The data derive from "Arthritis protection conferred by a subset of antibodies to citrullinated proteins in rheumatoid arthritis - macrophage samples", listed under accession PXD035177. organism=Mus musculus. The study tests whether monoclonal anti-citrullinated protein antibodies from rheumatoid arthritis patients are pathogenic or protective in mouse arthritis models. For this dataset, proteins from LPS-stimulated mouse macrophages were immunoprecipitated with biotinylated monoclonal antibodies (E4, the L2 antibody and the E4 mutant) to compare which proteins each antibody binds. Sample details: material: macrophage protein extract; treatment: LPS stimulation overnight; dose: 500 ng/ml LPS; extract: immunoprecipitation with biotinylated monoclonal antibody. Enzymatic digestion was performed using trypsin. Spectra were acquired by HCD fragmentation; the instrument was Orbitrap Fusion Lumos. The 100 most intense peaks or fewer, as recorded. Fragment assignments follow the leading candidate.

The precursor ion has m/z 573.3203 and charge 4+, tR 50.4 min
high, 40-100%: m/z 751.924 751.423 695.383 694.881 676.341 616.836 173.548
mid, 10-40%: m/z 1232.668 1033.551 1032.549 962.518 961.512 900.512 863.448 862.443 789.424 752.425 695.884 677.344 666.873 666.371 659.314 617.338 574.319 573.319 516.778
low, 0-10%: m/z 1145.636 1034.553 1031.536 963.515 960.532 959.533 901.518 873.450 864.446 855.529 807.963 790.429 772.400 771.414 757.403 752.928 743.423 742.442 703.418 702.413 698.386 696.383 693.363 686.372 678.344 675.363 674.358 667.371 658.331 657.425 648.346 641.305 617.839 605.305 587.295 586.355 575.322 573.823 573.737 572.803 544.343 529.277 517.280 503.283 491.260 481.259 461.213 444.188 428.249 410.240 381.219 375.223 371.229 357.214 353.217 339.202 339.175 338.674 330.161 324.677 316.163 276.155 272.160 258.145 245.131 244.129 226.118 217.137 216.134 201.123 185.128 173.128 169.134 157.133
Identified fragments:
y2	276.155
y3	375.223
y5	503.283
y7	702.413
y8	862.443
y9	961.512
y9++	481.259
y10	1032.549
y10++	516.778
y12	1232.668
y12++	616.836
y13++	666.371
y14++	694.881
y15++	751.423
y16++	807.963
y18++	900.512
b2	216.134
b5	491.260
b6	605.305
b7	676.341
b7++	338.674
b8	789.424
b10	959.533
b12	1145.636
y2-H2O	258.145
y3-H2O	357.214
y4-H2O	428.249
y14-NH3++	686.372
b6-H2O	587.295
b7-H2O	658.331
b7-NH3	659.314
b7-NH3++	330.161
b8-H2O	771.414
b8-NH3	772.400
a7	648.346
parent++++	573.319
internal AI-CO	157.133
internal SL-CO	173.128
internal AI	185.128
internal SL	201.123
internal GVS-H2O	226.118
internal GVS	244.129
internal SLA	272.160
internal VSLA	371.229
b7++ isotope	339.175
y10++ isotope	517.280
y12++ isotope	617.338
y12++ 2nd isotope	617.839
y13++ isotope	666.873
y13++ 2nd isotope	667.371
b7 isotope	677.344
b7 2nd isotope	678.344
y14++ isotope	695.383
y14++ 2nd isotope	695.884
y14++ 3rd isotope	696.383
y7 isotope	703.418
y15++ isotope	751.924
y15++ 2nd isotope	752.425
y15++ 3rd isotope	752.928
b8 isotope	790.429
y8 isotope	863.448
y8 2nd isotope	864.446
b10 isotope	960.532
y9 isotope	962.518
y9 2nd isotope	963.515
y10 isotope	1033.551
y10 2nd isotope	1034.553
Peptide candidates:
1. SKFGANAILGVSLAVC[Carbamidomethyl]KAGAVEK, 0.99
Modified residues: carbamidomethylation on C16
Elemental formula: C101H172N28O30S
Theoretical neutral mass: 2289.2515 Da
Explained intensity: 80%
Order not fixed by the main ion series: S1-K2, F3-A5, K17-A18, G19-A20, E22-K23